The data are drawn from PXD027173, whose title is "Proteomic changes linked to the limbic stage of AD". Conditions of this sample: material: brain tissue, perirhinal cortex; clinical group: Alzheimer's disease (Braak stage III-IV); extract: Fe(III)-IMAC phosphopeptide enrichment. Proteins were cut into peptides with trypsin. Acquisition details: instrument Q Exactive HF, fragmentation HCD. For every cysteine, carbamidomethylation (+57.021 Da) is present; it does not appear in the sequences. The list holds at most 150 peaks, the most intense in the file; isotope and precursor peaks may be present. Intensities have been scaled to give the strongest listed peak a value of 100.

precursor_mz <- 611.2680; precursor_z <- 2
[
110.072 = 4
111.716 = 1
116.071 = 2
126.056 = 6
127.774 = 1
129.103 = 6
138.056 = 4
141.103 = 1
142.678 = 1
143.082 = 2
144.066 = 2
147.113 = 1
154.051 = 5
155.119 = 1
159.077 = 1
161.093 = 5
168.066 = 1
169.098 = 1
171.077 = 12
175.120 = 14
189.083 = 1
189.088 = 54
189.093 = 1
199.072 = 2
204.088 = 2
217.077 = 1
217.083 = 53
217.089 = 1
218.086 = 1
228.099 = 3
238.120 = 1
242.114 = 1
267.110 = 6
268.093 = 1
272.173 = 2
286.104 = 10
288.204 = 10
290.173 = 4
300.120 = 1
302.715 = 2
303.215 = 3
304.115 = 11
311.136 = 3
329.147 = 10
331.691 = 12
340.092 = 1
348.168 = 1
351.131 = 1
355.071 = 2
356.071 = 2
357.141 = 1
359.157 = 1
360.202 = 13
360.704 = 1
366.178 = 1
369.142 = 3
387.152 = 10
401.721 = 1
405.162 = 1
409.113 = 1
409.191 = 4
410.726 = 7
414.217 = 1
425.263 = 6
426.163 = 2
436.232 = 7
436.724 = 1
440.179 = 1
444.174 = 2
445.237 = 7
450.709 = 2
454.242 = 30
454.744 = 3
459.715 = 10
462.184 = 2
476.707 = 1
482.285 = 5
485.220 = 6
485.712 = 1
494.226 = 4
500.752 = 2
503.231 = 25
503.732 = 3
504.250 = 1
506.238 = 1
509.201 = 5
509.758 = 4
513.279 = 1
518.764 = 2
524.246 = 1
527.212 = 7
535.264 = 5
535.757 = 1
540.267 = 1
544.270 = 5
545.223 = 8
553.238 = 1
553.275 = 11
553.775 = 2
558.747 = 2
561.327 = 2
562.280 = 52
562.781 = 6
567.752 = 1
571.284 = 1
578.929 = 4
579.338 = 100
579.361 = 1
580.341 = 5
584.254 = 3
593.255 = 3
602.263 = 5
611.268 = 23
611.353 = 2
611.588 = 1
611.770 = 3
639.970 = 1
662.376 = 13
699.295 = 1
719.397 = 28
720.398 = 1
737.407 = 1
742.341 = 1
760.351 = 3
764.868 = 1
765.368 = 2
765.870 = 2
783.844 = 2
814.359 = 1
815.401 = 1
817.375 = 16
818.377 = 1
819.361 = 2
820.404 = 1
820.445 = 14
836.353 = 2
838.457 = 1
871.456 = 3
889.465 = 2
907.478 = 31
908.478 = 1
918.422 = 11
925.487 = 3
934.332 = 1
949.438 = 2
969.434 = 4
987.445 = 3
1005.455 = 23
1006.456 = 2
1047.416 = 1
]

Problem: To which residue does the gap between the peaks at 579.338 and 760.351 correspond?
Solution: The observed gap, 181.013, agrees with the residue mass of threonine (T) with phosphorylation, 181.014.

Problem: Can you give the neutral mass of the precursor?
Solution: 1220.521 Da [(m/z − 1.00728) × 2].

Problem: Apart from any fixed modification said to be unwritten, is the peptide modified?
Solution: Yes, the following: phosphorylation on T6.

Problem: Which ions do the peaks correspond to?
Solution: 175.120 (y1), 288.204 (y2), 425.263 (y3), 482.285 (y4), 579.338 (y5), 290.173 (y5^2+), 760.351 (y6), 817.375 (y7), 409.191 (y7^2+), 918.422 (y8), 459.715 (y8^2+), 1005.455 (y9), 503.231 (y9^2+), 567.752 (y10^2+), 217.083 (b2), 304.115 (b3), 405.162 (b4), 462.184 (b5), 934.332 (b9), 1047.416 (b10), 662.376 (y6-H3PO4), 742.341 (y6-H2O), 331.691 (y6-H3PO4^2+), 719.397 (y7-H3PO4), 360.202 (y7-H3PO4^2+), 820.445 (y8-H3PO4), 410.726 (y8-H3PO4^2+), 450.709 (y8-H2O^2+), 907.478 (y9-H3PO4), 987.445 (y9-H2O), 454.242 (y9-H3PO4^2+), 494.226 (y9-H2O^2+), 518.764 (y10-H3PO4^2+), 558.747 (y10-H2O^2+), 199.072 (b2-H2O), 286.104 (b3-H2O), 387.152 (b4-H2O), 444.174 (b5-H2O), 545.223 (b6-H3PO4), 699.295 (b8-H3PO4), 836.353 (b9-H3PO4), 949.438 (b10-H3PO4), 189.088 (a2), 562.280 (p-H3PO4^2+), 602.263 (p-H2O^2+), 611.268 (p^2+), 159.077 (internal TG), 340.092 (internal TGT[Phospho]), 110.072 (immonium H), 218.086 (b2 isotope), 360.704 (y7-H3PO4^2+ isotope), 454.744 (y9-H3PO4^2+ isotope), 503.732 (y9^2+ isotope), 562.781 (p-H3PO4^2+ isotope), 580.341 (y5 isotope), 611.770 (p^2+ isotope), 720.398 (y7-H3PO4 isotope), 818.377 (y7 isotope), 908.478 (y9-H3PO4 isotope), 1006.456 (y9 isotope)

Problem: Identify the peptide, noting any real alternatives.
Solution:
* SESTGT[Phospho]PGHLR | 99%

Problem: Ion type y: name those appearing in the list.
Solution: y1, y2, y3, y4, y5, y6, y7, y8, y9 and y10.

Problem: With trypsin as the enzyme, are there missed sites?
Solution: It has none.

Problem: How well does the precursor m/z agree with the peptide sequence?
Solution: Theoretical m/z 611.2666; mass error +2.3 ppm.

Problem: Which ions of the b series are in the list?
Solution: b2, b3, b4, b5, b9 and b10.